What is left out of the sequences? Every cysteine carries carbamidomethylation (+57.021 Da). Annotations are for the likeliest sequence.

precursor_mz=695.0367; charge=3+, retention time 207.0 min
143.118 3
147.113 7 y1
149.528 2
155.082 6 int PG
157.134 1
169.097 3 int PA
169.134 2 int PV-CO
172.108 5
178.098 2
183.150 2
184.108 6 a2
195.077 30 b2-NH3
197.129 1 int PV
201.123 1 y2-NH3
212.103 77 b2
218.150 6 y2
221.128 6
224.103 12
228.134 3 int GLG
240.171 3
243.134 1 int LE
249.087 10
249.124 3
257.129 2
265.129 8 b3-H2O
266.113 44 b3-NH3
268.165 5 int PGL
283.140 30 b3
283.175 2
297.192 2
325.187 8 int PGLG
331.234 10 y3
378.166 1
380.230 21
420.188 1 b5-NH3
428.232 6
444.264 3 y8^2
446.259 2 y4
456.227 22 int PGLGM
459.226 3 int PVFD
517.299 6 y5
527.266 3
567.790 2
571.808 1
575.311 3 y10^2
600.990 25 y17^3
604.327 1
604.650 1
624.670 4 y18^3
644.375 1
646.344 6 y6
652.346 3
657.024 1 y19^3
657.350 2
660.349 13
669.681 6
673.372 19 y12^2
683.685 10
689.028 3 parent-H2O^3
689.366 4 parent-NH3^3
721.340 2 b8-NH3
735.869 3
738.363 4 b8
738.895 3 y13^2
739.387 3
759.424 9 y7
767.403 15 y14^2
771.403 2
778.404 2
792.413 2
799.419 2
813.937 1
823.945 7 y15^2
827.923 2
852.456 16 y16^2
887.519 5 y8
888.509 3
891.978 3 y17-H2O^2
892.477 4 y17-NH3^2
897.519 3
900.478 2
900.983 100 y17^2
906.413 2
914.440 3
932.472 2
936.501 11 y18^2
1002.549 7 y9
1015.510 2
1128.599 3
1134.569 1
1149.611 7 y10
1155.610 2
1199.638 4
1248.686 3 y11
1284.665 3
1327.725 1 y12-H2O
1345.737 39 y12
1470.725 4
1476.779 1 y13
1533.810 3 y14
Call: NPAPGLGMPVFDKLEADLAK 0.99
Modifications: none; Elemental formula: C94H151N23O28S; Calculated mass: 2082.0820 Da; Precursor error: +3.0 ppm; Backbone bonds with an ion: 19 of 19

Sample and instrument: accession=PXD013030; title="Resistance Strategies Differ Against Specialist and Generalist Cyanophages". Recorded for this sample: organism: Synechococcus; treatment: cyanophage infection. The digestion used trypsin. The peptide ions were fragmented by HCD; the mass spectrometer was Q Exactive.